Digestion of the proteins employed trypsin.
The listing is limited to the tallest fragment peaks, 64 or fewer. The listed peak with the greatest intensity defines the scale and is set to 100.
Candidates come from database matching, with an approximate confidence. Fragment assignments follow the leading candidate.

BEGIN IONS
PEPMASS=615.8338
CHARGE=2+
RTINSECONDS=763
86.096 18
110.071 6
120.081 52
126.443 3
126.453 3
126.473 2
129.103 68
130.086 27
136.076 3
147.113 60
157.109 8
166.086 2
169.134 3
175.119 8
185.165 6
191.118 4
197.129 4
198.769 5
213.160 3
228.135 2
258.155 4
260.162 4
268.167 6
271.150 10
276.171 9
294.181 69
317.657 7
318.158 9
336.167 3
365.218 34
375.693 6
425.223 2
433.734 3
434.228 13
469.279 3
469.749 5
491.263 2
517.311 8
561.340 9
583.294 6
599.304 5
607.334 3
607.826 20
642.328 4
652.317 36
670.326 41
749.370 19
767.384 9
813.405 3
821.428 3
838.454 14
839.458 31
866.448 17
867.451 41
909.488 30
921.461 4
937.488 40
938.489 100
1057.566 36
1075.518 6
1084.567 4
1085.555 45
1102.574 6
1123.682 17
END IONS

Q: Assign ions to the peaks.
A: 120.081 = imm. F, 129.103 = y1-H2O+, 130.086 = y1-NH3+, 147.113 = y1+, 169.134 = PV-CO internal, 197.129 = PV internal, 268.167 = PVA internal, 271.150 = b2+, 276.171 = y2-H2O+, 294.181 = y2+, 365.218 = y3+, 433.734 = b8++, 561.340 = y5+, 583.294 = b5+, 642.328 = a6+, 652.317 = b6-H2O+, 670.326 = b6+, 749.370 = b7-H2O+, 767.384 = b7+, 838.454 = a8+, 866.448 = b8+, 909.488 = a9+, 937.488 = b9+, 1084.567 = b10+

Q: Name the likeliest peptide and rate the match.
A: RNPNTSPVAFK
How sure: confident

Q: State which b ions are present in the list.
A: b2, b5, b6, b7, b8, b9 and b10.

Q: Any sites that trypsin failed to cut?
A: Yes, 1; the enzyme did not cut after R1.